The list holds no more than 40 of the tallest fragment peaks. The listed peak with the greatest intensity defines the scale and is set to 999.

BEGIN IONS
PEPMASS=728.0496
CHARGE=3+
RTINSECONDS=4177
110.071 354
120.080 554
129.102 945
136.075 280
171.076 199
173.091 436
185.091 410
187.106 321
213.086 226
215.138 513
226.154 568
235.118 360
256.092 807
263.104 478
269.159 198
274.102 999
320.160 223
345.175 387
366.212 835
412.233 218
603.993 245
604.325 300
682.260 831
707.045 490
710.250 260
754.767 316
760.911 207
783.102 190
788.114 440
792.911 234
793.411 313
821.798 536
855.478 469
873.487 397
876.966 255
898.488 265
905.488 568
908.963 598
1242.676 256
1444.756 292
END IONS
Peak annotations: 274.102 b3 | 366.212 y3 | 256.092 b3-H2O | 908.963 b16 2+ | 905.488 y15 2+ | 873.487 y15-CH4SO 2+ | 110.071 imm. H | 793.411 y13 2+ 13C | 792.911 y13 2+ | 412.233 internal PKW | 760.911 y13-CH4SO 2+ | 269.159 y2
Best match: GTDVPKWISIM[+15.9949]TERSVPHL
Match probability: 0.90
PTMs: oxidation on M11 | Chemical formula: C97H156N26O29S | Theoretical neutral mass: 2181.1252 Da | Matched intensity: 34% | Stretches of unproven order: G1-D3, P5-K6, W7-V16, H18-L19

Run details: Sample from Homo sapiens. Sample details: material: tumor tissue; clinical group: clear cell renal cell carcinoma; extract: HLA class II peptides (Tü39 and L243 immunoprecipitation). Data were acquired on peptides that had not been treated with a protease. For these measurements the instrument was LTQ Orbitrap and fragmentation was done by HCD.